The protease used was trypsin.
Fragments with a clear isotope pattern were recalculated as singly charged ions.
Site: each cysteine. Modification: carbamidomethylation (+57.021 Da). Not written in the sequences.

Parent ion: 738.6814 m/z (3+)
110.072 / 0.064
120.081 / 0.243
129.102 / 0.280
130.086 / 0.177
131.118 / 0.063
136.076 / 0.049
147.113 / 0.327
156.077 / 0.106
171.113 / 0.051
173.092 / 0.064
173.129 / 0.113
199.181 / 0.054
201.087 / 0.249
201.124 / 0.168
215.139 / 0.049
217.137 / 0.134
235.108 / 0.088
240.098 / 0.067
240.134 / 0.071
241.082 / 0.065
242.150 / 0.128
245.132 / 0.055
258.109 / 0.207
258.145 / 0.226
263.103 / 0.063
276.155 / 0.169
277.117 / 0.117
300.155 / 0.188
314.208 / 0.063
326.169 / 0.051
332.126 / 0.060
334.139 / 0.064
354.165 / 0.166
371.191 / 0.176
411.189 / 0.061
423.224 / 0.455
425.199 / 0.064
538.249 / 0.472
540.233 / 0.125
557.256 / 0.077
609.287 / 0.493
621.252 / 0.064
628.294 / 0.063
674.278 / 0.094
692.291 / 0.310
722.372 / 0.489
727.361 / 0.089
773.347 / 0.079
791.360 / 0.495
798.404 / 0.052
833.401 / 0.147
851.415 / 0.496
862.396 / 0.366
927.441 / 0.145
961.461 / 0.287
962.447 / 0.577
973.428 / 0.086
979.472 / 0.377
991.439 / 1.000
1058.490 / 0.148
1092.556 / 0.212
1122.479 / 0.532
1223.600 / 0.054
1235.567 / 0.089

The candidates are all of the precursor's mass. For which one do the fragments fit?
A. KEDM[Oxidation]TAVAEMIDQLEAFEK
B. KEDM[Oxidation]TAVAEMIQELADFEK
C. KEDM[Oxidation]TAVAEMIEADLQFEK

Choice B (KEDM[Oxidation]TAVAEMIQELADFEK). Per candidate, the matched b and y ions number 14 for A, 18 for B and 14 for C.

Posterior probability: 99%
Assignments:
mz,ion
120.081,imm F
129.102,y1-H2O
130.086,y1-NH3
147.113,y1
171.113,internal-AV
173.092,internal-TA
201.087,internal-AE
217.137,internal-MI-CO
235.108,internal-DF-CO
240.098,internal-QE-H2O
240.134,b2-H2O
242.150,internal-IQ
245.132,internal-MI
258.109,internal-QE
258.145,b2
263.103,internal-DF
276.155,y2
277.117,internal-FE
300.155,internal-VAE
332.126,internal-AEM
334.139,internal-ADF
371.191,internal-IQE
423.224,y3
538.249,y4
557.256,b5-CH4SO
609.287,y5
621.252,b5
628.294,b6-CH4SO
674.278,b6-H2O
692.291,b6
722.372,y6
727.361,b7-CH4SO
773.347,b7-H2O
791.360,b7
833.401,y7-H2O
851.415,y7
862.396,b8
927.441,b9-CH4SO
961.461,y8-H2O
962.447,y8-NH3
973.428,b9-H2O
979.472,y8
991.439,b9
1092.556,y9
1122.479,b10
1223.600,y10
1235.567,b11